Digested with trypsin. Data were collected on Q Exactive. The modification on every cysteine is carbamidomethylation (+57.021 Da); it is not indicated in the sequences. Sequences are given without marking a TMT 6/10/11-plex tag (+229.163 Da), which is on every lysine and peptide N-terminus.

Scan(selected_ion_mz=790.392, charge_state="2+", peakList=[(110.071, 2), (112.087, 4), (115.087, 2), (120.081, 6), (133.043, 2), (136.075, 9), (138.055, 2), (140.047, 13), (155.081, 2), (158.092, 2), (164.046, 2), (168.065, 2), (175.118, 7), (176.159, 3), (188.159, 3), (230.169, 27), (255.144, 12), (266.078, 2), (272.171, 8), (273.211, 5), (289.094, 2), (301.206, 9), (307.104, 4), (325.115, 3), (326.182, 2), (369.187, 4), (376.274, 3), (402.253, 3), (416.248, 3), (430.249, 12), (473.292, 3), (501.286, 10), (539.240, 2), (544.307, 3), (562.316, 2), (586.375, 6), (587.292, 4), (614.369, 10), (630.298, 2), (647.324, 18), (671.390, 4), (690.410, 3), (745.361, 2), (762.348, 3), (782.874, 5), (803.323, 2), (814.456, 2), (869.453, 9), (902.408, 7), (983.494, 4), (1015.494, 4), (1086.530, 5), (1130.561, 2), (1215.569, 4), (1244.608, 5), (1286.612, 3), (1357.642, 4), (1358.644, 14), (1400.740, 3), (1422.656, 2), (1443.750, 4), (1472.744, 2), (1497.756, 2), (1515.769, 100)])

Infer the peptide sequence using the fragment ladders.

The neutral mass calculated from the precursor m/z 790.392 and charge 2+ is 1578.769 Da.

y ladder (C-terminus first), start = water + proton (19.018):
y1 175.118: +156.100 = R
y2 272.171: +97.053 = P
y 647.324: +375.153 = unidentified residues
y 762.348: +115.024 = D
From the end of the y ladder to the whole peptide (MH+): 817.43 = unidentified residues

Reading from the N-terminal end, the b series starts at a proton (1.007):
b1 301.206: +300.199 = A with the terminal +229.16
b2 430.249: +129.043 = E
b3 501.286: +71.037 = A
b4 614.369: +113.083 = L/I
b5 671.390: +57.021 = G

Joining the ladders at b 671.390 and y 762.348: 147.05 = M(+15.99)

Sequence with mass gaps: AEALGM[Oxidation]D{375.153}PR. Each L may be isoleucine.

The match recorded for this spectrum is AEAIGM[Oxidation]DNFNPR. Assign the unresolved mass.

375.153 Da is NFN, whose residues add up to 375.154.
Peptide mass: 1578.766 Da (calculated).

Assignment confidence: 0.99
Ion assignments: 175.12: y1, 272.17: y2, 647.32: y5, 762.35: y6, 301.21: b1, 430.25: b2, 501.29: b3, 614.37: b4, 671.39: b5, 158.09: y1-NH3, 255.14: y2-NH3, 369.19: y3-NH3, 630.30: y5-NH3, 902.41: y8-CH4SO, 1015.49: y9-CH4SO, 1086.53: y10-CH4SO, 1215.57: y11-CH4SO, 869.45: b7-CH4SO, 983.49: b8-CH4SO, 1130.56: b9-CH4SO, 1244.61: b10-CH4SO, 273.21: a1, 402.25: a2, 473.29: a3, 586.38: a4, 112.09: immonium R-NH3, 120.08: immonium F, 230.17: intact tag